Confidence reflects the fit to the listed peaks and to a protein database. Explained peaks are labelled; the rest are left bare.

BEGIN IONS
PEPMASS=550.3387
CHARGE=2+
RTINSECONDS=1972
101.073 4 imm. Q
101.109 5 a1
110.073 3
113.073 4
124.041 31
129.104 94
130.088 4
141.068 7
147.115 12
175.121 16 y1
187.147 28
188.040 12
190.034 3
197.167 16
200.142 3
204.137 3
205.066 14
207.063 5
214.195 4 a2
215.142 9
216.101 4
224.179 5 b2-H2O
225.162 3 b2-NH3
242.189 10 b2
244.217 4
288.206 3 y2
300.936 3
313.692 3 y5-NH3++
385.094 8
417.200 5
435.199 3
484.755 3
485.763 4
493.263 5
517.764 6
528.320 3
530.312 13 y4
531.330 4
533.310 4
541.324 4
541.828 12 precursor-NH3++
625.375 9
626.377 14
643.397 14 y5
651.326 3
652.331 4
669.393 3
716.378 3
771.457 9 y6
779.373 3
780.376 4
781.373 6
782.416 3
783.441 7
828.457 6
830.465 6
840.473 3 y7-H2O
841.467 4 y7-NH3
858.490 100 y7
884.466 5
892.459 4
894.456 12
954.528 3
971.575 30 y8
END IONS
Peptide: KISQLNQLR, weak, 50%; else KLSQLNQLR, weak, 50%
The sequence fits with Ile and with Leu.
Measured neutral mass: 1098.663 Da

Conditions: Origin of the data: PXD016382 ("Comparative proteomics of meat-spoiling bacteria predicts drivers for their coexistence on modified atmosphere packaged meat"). The protease used was trypsin. The instrument in this experiment was Q Exactive HF-X; ions were fragmented by HCD.